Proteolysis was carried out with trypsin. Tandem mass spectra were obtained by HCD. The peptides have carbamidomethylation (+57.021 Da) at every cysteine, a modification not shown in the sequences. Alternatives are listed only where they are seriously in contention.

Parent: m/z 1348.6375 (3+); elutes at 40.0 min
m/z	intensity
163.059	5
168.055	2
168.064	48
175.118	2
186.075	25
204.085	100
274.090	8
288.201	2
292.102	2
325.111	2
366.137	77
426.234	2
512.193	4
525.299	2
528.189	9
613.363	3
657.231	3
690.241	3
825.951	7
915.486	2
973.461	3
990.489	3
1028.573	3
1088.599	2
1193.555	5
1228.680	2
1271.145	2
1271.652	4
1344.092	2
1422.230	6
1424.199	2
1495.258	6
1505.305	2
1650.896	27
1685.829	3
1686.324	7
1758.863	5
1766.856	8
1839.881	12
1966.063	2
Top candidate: SNYTPITNVPPEVTVLTNSPVELR, glycosylated (about 1404 Da of glycan, composition uncertain) (0.90)
Neutral mass: 4042.891 Da
Identified fragments:
m/z 204.085: ox HexNAc
m/z 366.137: ox HexHexNAc
m/z 168.064: ox HexNAc-2H2O
m/z 1650.896: y15
m/z 186.075: ox HexNAc-H2O
m/z 528.189: ox Hex2HexNAc
m/z 1766.856: Y5(2+)
m/z 1686.324: Y4(2+)+i
m/z 825.951: y15(2+)
m/z 1495.258: Y1+Fuc(2+)
m/z 1422.230: Y1(2+)
m/z 512.193: ox HexHexNAcFuc
m/z 1685.829: Y4(2+)
m/z 990.489: b9
m/z 1028.573: y9
m/z 973.461: b9-NH3
m/z 613.363: y5
m/z 525.299: int. PITNV
m/z 175.118: y1
m/z 915.486: y8
m/z 288.201: y2
m/z 1228.680: y11
m/z 426.234: int. PITN